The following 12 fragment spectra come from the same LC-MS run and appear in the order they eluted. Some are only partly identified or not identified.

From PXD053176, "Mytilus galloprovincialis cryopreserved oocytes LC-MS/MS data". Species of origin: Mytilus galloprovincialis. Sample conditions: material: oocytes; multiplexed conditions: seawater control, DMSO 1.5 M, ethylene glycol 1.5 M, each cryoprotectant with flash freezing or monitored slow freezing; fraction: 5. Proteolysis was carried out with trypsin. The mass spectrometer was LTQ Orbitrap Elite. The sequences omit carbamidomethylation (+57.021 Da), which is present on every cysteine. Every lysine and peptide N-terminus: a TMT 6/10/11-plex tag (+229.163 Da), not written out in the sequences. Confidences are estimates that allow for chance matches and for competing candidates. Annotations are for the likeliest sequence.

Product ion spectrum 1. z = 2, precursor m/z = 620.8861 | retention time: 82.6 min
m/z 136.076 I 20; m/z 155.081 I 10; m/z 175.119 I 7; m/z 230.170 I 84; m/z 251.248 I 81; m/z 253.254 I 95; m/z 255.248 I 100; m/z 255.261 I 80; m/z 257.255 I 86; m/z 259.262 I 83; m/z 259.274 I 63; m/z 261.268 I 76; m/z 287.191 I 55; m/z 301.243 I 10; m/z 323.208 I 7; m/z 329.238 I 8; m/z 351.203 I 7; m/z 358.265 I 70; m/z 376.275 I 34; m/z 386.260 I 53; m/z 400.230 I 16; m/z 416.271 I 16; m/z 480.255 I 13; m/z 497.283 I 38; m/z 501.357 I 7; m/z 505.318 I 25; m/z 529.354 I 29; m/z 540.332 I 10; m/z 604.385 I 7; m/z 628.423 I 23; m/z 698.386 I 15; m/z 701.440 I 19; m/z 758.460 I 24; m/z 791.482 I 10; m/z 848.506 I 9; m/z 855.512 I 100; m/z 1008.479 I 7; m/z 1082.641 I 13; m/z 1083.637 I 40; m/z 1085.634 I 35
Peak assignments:
mz,ion
855.51,y6
230.17,intact tag
358.27,a2
287.19,b1
386.26,b2
376.28,y1
505.32,y2
758.46,y5
701.44,y4
540.33,b4
604.39,y3
351.20,int(VPGP)
Possible identities:
1. GVPGPVEK | 0.99
Calculated mass: 1239.7593 Da; Precursor mass error: -1.3 ppm; Residues the ladder does not order: none

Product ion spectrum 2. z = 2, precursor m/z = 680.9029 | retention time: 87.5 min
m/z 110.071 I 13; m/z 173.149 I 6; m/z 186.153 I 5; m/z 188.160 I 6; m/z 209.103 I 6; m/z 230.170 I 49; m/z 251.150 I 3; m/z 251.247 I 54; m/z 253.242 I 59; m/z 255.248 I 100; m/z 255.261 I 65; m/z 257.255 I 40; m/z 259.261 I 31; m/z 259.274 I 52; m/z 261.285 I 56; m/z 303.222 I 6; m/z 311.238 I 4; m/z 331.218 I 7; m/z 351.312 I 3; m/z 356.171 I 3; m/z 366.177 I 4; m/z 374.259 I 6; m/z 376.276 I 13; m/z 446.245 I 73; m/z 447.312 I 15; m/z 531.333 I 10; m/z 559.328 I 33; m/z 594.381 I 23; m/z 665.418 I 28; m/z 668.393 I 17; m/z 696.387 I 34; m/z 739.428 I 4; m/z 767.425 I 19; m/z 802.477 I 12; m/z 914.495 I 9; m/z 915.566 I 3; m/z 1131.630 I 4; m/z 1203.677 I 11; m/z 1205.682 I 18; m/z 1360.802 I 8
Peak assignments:
mz,ion
446.25,b2
230.17,intact tag
696.39,b4
559.33,b3
665.42,y4
594.38,y3
767.43,b5
668.39,a4
447.31,y2
376.28,y1
110.07,imm. H
802.48,y5
531.33,a3
914.50,b6
1360.80,p
331.22,b1
303.22,a1
366.18,int(DLH)
739.43,a5
915.57,y6
356.17,int(HAF)
Possible identities:
1. TDLHAFAK | 0.99
Calculated mass: 1359.7916 Da; Precursor mass error: -0.3 ppm; Residues the ladder does not order: none

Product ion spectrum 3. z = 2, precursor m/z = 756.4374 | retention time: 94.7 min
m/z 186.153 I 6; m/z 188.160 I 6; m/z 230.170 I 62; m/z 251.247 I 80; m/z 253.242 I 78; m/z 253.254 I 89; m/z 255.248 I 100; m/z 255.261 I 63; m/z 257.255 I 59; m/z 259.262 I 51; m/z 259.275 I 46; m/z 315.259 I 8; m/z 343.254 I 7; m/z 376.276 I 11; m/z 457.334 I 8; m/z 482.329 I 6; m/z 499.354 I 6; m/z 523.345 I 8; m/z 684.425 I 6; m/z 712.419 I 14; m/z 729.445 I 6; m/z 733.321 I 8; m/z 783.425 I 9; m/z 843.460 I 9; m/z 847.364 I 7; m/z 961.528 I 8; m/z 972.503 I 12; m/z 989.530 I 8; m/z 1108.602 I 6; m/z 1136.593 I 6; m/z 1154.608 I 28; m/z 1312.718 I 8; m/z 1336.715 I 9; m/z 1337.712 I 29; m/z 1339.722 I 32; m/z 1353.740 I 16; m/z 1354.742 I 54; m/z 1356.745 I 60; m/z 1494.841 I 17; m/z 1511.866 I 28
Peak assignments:
mz,ion
230.17,intact tag
1511.87,p
712.42,b4-NH3
972.50,b6-NH3
376.28,y1
843.46,b5-NH3
783.43,y4
315.26,a1
523.35,y2
961.53,a6
989.53,b6
343.25,b1
499.35,b2
1108.60,a7
729.45,b4
482.33,b2-NH3
1136.59,b7
Possible identities:
1. LRTEMEFK | 0.90
Calculated mass: 1510.8583 Da; Precursor mass error: +1.3 ppm; Residues the ladder does not order: T3-E4, M5-E6

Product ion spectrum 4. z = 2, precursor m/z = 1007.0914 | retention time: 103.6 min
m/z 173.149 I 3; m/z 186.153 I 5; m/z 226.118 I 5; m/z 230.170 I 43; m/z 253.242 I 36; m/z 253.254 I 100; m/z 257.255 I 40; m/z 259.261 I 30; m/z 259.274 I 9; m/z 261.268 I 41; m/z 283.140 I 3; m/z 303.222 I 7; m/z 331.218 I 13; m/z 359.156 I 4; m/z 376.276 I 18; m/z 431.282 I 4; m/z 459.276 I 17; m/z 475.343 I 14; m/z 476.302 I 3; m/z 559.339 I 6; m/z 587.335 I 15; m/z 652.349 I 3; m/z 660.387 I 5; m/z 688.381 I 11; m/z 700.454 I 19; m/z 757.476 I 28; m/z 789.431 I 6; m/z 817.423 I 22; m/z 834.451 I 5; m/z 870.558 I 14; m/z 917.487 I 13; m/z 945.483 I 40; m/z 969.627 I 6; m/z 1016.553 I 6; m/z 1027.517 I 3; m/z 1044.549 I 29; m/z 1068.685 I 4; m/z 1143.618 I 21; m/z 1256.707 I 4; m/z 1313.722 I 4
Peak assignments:
mz,ion
230.17,intact tag
945.48,b6
1044.55,b7
757.48,y5
817.42,b5
1143.62,b8
700.45,y4
376.28,y1
459.28,b2
587.34,b3
475.34,y2
870.56,y6
331.22,b1
917.49,a6
688.38,b4
303.22,a1
1016.55,a7
969.63,y7
559.34,a3
789.43,a5
660.39,a4
226.12,int(PQ)
431.28,a2
359.16,int(QTE)
1256.71,b9
1313.72,b10
1068.69,y8
1027.52,b7-NH3
283.14,int(GPQ)
Possible identities:
1. TQQTEQVVLGPQVK | 0.99
Calculated mass: 2012.1672 Da; Precursor mass error: +0.5 ppm; Residues the ladder does not order: P11-Q12

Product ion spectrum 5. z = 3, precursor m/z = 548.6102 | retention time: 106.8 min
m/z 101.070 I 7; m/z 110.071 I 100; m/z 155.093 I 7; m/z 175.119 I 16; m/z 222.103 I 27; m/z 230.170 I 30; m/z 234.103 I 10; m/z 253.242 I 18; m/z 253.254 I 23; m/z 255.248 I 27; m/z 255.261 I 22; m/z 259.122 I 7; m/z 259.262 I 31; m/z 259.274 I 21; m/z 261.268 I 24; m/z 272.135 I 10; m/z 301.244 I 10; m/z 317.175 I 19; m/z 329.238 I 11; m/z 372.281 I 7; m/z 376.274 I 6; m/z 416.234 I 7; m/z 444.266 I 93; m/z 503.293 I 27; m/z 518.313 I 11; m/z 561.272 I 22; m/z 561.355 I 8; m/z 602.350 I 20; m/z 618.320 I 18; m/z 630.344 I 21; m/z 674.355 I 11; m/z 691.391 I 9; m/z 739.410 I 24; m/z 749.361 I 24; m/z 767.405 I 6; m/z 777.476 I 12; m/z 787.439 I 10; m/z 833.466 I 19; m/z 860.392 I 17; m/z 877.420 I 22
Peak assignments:
mz,ion
110.07,imm. H
444.27,b2
230.17,intact tag
503.29,y4
749.36,y6
739.41,a4
877.42,y7
630.34,b3
602.35,a3
618.32,y5
860.39,y7-NH3
175.12,y1
329.24,b1
301.24,a1
272.14,y2-NH3
101.07,imm. Q
767.41,b4
Possible identities:
1. VDWHQMDLTNR | 0.99
Calculated mass: 1642.8089 Da; Precursor mass error: -0.1 ppm; Residues the ladder does not order: L8-N10

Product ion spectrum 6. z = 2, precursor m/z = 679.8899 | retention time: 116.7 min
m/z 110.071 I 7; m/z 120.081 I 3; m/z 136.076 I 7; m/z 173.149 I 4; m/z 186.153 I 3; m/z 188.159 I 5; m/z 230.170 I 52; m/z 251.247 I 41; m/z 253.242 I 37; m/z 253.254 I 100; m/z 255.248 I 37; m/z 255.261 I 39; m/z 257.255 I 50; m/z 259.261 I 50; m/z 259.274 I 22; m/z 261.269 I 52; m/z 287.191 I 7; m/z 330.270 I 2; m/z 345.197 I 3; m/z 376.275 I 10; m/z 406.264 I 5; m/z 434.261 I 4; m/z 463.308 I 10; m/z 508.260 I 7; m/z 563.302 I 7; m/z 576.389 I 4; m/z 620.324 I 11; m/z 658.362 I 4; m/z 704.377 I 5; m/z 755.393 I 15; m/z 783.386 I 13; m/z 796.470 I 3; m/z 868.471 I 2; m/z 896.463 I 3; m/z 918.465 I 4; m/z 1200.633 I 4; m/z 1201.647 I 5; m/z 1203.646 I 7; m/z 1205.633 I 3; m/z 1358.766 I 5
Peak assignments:
mz,ion
230.17,intact tag
755.39,a5
783.39,b5
620.32,b4
376.28,y1
463.31,y2
136.08,imm. Y
563.30,b3
287.19,b1
1358.77,p
406.26,a2
576.39,y3
434.26,b2
120.08,imm. F
896.46,b6
796.47,y5
868.47,a6
Possible identities:
1. GFEGYLSK | 0.90
Calculated mass: 1357.7647 Da; Precursor mass error: +0.4 ppm; Residues the ladder does not order: none

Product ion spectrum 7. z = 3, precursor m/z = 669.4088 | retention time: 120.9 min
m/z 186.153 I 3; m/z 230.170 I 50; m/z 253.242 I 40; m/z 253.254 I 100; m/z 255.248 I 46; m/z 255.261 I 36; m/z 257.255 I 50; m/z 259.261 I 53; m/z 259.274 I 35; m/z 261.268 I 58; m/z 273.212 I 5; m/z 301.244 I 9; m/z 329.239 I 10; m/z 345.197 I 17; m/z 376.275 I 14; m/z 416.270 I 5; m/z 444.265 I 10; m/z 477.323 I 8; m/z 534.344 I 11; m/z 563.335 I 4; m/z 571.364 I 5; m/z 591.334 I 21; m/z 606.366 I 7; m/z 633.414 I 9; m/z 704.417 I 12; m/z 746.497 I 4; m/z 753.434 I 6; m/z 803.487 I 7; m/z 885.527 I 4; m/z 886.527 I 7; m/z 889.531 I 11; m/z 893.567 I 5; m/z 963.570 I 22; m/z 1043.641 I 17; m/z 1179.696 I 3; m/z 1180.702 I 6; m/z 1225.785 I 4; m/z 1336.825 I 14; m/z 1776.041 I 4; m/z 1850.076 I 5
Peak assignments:
mz,ion
230.17,intact tag
963.57,y6
1043.64,b5
376.28,y1
329.24,b1
301.24,a1
477.32,y2
606.37,y3
753.43,y4
571.36,b3
Possible identities:
1. VIEKDPLFETK | 0.90
Calculated mass: 2005.2068 Da; Precursor mass error: -1.1 ppm; Residues the ladder does not order: I2-E3, K4-D5, P6-L7
Another precursor seems to contribute: DVFIVSAK (2+, m/z 668.92): b2 444.27, y3 534.34, b3 591.33, y4 633.41, b4 704.42, y5 746.50, b5 803.49, y6 893.57

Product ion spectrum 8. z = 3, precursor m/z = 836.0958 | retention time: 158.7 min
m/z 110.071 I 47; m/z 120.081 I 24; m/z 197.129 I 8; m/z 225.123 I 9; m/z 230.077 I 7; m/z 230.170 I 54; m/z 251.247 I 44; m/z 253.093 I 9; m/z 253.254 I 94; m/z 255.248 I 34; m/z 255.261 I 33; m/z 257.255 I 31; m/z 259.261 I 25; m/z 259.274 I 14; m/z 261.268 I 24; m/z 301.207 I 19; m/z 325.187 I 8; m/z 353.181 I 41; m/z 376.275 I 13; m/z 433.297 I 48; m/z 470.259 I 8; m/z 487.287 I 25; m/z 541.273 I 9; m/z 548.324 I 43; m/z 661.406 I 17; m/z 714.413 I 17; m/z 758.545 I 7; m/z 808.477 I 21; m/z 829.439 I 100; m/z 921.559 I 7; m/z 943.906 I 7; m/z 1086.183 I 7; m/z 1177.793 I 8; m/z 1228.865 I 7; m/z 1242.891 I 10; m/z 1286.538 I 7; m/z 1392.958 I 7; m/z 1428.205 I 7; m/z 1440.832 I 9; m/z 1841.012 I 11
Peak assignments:
mz,ion
829.44,b5
230.17,intact tag
433.30,y2
110.07,imm. H
548.32,y3
487.29,b2
120.08,imm. F
808.48,y5
301.21,b1
661.41,y4
714.41,b4
376.28,y1
253.09,int(DH)
230.08,int(ND)
921.56,y6
Possible identities:
1. AWLNDHDNGEFGLFIDGK | 0.99
Calculated mass: 2505.2694 Da; Precursor mass error: -1.5 ppm; Residues the ladder does not order: L3-N4, H6-G12

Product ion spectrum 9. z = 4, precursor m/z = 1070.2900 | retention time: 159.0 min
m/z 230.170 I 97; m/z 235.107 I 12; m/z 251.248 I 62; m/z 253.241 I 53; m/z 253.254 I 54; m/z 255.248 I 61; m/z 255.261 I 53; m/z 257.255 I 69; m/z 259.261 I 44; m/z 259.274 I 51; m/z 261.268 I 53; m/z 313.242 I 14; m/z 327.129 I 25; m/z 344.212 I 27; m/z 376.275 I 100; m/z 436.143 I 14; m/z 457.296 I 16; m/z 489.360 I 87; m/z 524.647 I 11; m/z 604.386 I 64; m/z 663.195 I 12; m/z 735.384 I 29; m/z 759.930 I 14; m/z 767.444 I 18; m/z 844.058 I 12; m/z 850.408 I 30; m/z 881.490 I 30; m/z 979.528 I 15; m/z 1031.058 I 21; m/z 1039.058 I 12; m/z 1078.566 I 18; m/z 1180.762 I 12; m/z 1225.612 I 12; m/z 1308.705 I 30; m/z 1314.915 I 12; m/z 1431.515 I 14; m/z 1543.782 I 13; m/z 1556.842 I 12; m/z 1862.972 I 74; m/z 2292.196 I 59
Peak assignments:
mz,ion
376.28,y1
230.17,intact tag
489.36,y2
1862.97,b12
604.39,y3
850.41,b5
1308.71,b7
881.49,y5
735.38,b4
344.21,b1
327.13,int(DPN)
767.44,y4
1078.57,y7-CH4SO
457.30,b2
979.53,b13-H2O(2+)
759.93,b9(2+)
1039.06,b14(2+)
Possible identities:
1. NLYDDTKPINTELTVDPNDGSLDFNM[+15.9949]NYDIK | 0.90
Calculated mass: 4277.1294 Da; Precursor mass error: +0.3 ppm; Residues the ladder does not order: Y3-D4, T6-K7, P8-I9, N10-E12, L13-T14, V15-M26

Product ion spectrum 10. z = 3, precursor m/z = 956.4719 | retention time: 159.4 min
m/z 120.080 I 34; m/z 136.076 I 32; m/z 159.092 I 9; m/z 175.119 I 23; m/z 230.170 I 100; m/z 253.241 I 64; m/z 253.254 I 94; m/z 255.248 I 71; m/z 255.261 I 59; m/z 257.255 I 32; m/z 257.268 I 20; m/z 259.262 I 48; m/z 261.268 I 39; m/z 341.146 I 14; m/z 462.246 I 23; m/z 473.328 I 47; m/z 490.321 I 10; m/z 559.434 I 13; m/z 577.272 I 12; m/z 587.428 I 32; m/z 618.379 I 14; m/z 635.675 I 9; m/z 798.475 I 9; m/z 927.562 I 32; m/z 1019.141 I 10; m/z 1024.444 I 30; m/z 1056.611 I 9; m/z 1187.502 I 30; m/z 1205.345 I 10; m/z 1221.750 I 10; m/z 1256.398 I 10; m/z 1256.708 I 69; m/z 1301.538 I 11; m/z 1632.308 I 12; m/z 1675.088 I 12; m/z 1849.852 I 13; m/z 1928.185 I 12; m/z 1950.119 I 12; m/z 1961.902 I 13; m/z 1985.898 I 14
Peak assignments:
mz,ion
230.17,intact tag
1256.71,b8
120.08,imm. F
587.43,b1
136.08,imm. Y
927.56,b5
1024.44,y8
1187.50,y9
462.25,y3
175.12,y1
341.15,int(PGAD)
559.43,a1
577.27,y4
1301.54,y10
159.09,imm. W
Possible identities:
1. KPGADITDYFNYGFNEDTWR | 0.90
Calculated mass: 2866.3968 Da; Precursor mass error: -1.0 ppm; Residues the ladder does not order: P2-D5, I6-D8, Y9-F10, G13-E16, T18-W19

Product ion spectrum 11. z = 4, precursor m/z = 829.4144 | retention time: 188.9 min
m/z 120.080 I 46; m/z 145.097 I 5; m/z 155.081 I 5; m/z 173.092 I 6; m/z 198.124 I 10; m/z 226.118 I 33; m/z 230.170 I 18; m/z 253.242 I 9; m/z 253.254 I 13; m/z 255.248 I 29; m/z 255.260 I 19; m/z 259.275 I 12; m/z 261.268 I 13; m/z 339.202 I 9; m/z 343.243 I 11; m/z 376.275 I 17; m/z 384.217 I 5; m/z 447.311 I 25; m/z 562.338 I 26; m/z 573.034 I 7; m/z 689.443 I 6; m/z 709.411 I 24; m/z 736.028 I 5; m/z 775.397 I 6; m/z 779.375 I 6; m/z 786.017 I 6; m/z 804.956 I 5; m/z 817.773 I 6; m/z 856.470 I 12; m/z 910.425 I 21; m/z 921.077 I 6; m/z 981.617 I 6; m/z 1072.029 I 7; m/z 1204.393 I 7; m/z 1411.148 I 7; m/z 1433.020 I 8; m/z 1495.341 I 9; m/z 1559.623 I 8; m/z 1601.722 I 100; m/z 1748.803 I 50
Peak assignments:
mz,ion
1748.80,b12
120.08,imm. F
226.12,int(PQ)
562.34,y3
447.31,y2
709.41,y4
910.43,b13(2+)
230.17,intact tag
376.28,y1
856.47,y5
198.12,int(PQ-CO)
339.20,int(PQL)
775.40,b4-NH3
173.09,int(TA)
155.08,int(TA-H2O)
145.10,int(TA-CO)
Possible identities:
1. ENYRPDFTYADFAPQLTAEFFDAK | 0.90
Calculated mass: 3313.6337 Da; Precursor mass error: -1.6 ppm; Residues the ladder does not order: E1-F12, P14-E19

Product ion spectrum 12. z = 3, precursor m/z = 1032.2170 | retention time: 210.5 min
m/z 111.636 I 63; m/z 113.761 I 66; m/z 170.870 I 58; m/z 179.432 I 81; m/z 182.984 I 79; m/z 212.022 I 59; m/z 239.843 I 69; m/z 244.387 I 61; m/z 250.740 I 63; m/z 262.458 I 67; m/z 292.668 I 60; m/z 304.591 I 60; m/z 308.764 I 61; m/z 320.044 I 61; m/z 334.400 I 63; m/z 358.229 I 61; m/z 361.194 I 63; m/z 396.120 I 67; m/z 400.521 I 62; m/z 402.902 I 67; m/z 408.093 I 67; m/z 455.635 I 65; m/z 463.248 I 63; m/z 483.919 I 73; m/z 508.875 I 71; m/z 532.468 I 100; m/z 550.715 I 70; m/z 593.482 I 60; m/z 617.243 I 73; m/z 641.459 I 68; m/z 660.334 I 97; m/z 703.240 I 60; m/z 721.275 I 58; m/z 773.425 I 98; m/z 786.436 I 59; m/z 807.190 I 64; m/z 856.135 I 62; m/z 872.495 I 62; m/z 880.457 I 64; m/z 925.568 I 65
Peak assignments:
mz,ion
773.43,b5
660.33,b4
872.50,b6
Possible identities:
1. ESVDLVQALNPESMIPILANAEVQER | 0.60